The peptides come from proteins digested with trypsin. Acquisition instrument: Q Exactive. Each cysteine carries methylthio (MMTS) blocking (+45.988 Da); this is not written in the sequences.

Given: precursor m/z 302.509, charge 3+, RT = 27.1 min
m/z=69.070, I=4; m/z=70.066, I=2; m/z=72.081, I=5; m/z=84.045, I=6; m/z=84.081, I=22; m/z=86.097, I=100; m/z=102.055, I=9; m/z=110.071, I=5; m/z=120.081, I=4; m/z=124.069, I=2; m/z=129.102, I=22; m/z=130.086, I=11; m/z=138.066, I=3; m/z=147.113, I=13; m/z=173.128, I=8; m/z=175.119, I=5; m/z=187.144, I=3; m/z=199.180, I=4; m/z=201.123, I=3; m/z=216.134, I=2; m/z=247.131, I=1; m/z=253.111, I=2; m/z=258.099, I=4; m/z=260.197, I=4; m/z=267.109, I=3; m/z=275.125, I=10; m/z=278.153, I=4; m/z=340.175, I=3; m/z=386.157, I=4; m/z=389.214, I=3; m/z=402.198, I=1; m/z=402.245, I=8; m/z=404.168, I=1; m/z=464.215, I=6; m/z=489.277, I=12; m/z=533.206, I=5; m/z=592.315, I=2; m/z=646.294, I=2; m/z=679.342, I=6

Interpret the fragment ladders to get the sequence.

The neutral mass of the precursor (m/z 302.509, 3+) is 904.505 Da.

y series, C-terminal end first, starting from the mass of water plus a proton (19.018):
y1 147.113: +128.095 = K
y2 278.153: +131.040 = M
y(n) 464.215: +186.062 = perhaps W, or A + D, or E + G (order unknown)
y(n) 592.315: +128.100 = K
y(n) 679.342: +87.027 = S
Going from the last y ion to the whole peptide (MH+): 226.17 = tentatively L/I + L/I

These steps get as far as <gap 226.17>SK<gap 186.062>MK, leaving the gaps open.

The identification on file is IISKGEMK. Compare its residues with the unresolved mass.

II weighs 226.168, for the gap of 226.17.
GE weighs 186.064, for the gap of 186.062.
The whole peptide comes to 904.505 Da, against 904.505 measured.

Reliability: firm, 99%
Peak assignments: 86.097 -> L/I immonium | 129.102 -> y1-H2O | 84.081 -> K-NH3 immonium | 147.113 -> y1 | 130.086 -> y1-NH3 | 102.055 -> E immonium | 173.128 -> IS-CO internal | 679.342 -> y6 | 464.215 -> y4 | 84.045 -> E-H2O immonium | 278.153 -> y2 | 199.180 -> a2 | 201.123 -> IS internal | 340.175 -> y6 2+ | 592.315 -> y5 | 216.134 -> SK internal | 402.198 -> SKGE internal